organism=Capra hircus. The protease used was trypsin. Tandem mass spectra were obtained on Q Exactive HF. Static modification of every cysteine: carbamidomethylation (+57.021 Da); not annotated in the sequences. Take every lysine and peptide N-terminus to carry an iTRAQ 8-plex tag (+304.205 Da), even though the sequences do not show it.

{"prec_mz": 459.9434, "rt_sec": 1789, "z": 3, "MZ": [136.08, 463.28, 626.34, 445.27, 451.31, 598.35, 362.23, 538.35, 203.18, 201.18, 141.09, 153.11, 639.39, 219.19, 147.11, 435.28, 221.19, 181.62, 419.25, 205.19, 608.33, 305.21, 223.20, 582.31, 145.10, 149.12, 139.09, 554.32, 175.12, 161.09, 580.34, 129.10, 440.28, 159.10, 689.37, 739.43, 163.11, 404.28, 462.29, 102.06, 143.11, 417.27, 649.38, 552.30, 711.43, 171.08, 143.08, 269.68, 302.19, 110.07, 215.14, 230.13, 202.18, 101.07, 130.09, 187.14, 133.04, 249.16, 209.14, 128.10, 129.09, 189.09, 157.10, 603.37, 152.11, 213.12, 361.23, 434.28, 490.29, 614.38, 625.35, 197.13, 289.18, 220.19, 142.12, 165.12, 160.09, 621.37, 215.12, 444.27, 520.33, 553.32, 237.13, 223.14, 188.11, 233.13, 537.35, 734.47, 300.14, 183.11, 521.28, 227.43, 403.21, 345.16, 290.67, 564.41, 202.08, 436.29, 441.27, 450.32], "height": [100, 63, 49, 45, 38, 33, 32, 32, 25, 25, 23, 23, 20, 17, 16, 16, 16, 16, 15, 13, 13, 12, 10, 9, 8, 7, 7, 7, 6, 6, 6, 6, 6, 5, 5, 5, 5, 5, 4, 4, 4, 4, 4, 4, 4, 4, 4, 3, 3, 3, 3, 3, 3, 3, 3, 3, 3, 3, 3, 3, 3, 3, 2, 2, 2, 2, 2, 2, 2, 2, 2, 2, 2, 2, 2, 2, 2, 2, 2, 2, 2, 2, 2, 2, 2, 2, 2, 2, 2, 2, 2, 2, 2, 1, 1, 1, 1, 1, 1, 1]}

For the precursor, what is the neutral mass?
The calculation (m/z − 1.00728) × 3 returns 1376.808 Da.

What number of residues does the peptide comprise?
Residue count: 7.

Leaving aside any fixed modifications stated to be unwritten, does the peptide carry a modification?
No reportable modification.

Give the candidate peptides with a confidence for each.
- GTYLTSK, secure

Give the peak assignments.
451.31 y1, 538.35 y2, 269.68 y2^2, 639.39 y3, 362.23 b1, 463.28 b2, 626.34 b3, 739.43 b4, 520.33 y2-H2O, 734.47 y4-H2O, 445.27 b2-H2O, 608.33 b3-H2O, 435.28 a2, 598.35 a3, 711.43 a4, 161.09 internal-TS-CO, 171.08 internal-TS-H2O, 189.09 internal-TS, 136.08 imm Y, 305.21 intact tag

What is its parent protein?
Hydroxysteroid dehydrogenase-like protein 2 (A0A8C2PPB6), residues 128 to 134 (not unique: other genes encoding it, 5).

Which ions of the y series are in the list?
y1, y2 and y3.

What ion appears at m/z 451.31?
mz=451.31; ion=y1; description=the last residue (K), charge 1+

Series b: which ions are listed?
b1, b2, b3 and b4.